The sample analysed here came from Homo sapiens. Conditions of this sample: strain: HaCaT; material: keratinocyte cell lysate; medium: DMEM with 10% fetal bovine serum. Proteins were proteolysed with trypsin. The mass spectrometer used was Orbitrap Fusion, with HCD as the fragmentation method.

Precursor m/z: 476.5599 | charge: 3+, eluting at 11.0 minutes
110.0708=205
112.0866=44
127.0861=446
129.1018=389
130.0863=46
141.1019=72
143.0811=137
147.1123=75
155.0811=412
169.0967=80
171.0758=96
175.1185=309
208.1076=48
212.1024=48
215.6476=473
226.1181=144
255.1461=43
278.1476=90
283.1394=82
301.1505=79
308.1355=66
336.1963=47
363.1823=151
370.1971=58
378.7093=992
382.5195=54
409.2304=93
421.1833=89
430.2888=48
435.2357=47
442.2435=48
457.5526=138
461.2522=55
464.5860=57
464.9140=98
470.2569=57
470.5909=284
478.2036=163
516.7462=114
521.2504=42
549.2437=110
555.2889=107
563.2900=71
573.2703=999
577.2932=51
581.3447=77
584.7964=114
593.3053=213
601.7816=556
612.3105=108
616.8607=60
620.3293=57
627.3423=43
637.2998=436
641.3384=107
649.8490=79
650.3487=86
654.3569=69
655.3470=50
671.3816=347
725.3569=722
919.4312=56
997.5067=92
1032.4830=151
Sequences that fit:
#1 GPAGP(ox)P(ox)GHP(ox)GP(ox)P(ox)GPR (prob. 70%)
Measured neutral mass: 1426.658 Da
Peaks accounted for: 110.0708 is imm H, 112.0866 is imm R-NH3, 127.0861 is a2, 141.1019 is internal-PA-CO, 143.0811 is internal-GP(ox)-CO, 155.0811 is b2, 169.0967 is internal-PA, 171.0758 is internal-GP(ox), 175.1185 is y1, 208.1076 is b3-H2O, 226.1181 is b3, 255.1461 is y2-NH3, 278.1476 is y5++, 283.1394 is b4, 308.1355 is internal-P(ox)GH, 363.1823 is y7++, 421.1833 is internal-P(ox)P(ox)GH, 442.2435 is y4, 457.5526 is y14+++, 478.2036 is internal-P(ox)GHP(ox)G, 516.7462 is y10++, 555.2889 is y5, 573.2703 is y11++, 601.7816 is y12++, 612.3105 is y6, 637.2998 is y13++, 725.3569 is y7, 919.4312 is y9, 1032.4830 is y10